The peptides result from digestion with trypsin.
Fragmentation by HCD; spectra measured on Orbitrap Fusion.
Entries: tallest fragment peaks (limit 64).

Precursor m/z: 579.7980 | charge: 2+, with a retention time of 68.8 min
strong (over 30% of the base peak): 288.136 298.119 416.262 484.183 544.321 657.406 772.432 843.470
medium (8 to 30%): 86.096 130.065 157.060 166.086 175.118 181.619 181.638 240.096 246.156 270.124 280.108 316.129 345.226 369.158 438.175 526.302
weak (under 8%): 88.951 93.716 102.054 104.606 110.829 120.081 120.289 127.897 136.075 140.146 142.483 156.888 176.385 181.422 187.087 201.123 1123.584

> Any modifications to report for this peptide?
The answer is no.

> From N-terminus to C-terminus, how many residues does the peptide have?
10 residues.

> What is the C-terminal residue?
Arginine, written R.

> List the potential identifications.
EWADLQAVAR (99%)

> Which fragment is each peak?
y8 at 843.470; y6 at 657.406; y7 at 772.432; y5 at 544.321; b2-H2O at 298.119; y4 at 416.262; a2 at 288.136; b4-H2O at 484.183; y2 at 246.156; y3 at 345.226; b3-H2O at 369.158; b2 at 316.129; y1 at 175.118; imm L/I at 86.096; a1 at 102.054

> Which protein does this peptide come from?
Probable pectin methyltransferase QUA3 (QUA3, Q93W95), residues 315 to 324 (other genes whose proteins hold it: 1).

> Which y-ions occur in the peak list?
y1, y2, y3, y4, y5, y6, y7 and y8.

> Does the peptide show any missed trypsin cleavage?
No.

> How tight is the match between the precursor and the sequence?
The computed m/z is 579.7987; the error is therefore -1.3 ppm.